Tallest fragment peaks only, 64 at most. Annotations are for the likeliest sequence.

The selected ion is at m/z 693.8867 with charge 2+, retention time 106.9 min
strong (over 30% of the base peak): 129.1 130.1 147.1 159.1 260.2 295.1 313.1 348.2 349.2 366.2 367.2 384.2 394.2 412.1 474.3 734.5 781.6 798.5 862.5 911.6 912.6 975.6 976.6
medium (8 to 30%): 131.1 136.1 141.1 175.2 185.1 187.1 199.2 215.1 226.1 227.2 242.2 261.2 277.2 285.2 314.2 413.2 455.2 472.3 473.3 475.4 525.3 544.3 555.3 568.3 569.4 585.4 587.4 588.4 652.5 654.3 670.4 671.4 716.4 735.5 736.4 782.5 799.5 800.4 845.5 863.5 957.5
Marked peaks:
mz,ion
147.1,y1
260.2,y2
474.3,y4
587.4,y5
734.5,y6
862.5,y7
975.6,y8
226.1,b2
313.1,b3
412.1,b4
525.3,b5
800.4,b7
129.1,y1-H2O
242.2,y2-H2O
845.5,y7-NH3
295.1,b3-H2O
394.2,b4-H2O
285.2,a3
384.2,a4
413.2,b4 13C
588.4,y5 13C
735.5,y6 13C
976.6,y8 13C
Top candidate: [Gln->pyro-Glu]-QNSVLQM[Oxidation]LTLLK
Conf.: very high
Error: +0.0 ppm
Matched intensity: 48%
Bonds covered: 9 of 11
Protein: Linear gramicidin synthetase subunit D (mps2, Q3L891)
Location: 2490-2501
Observed mass: 1385.759 Da

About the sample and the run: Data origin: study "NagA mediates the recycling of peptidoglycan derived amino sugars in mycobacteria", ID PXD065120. Biological source: Mycolicibacterium smegmatis. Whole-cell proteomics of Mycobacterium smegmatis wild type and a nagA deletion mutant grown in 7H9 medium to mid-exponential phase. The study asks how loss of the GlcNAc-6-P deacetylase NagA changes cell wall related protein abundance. Cells grown in 7H9 to OD600 0.8, lysed by lysozyme, bead-beating and sonication; proteins run briefly on SDS-PAGE, in-gel trypsin digestion; nanoLC on Orbitrap Fusion, HCD, label-free. The sample: material: whole cells; medium: Middlebrook 7H9; time: mid-exponential phase (OD600 0.8); genotype: nagA deletion mutant. Enzyme: trypsin. Tandem mass spectra were obtained on Orbitrap Fusion. Fragment masses are of low resolution, good to about 0.5 m/z.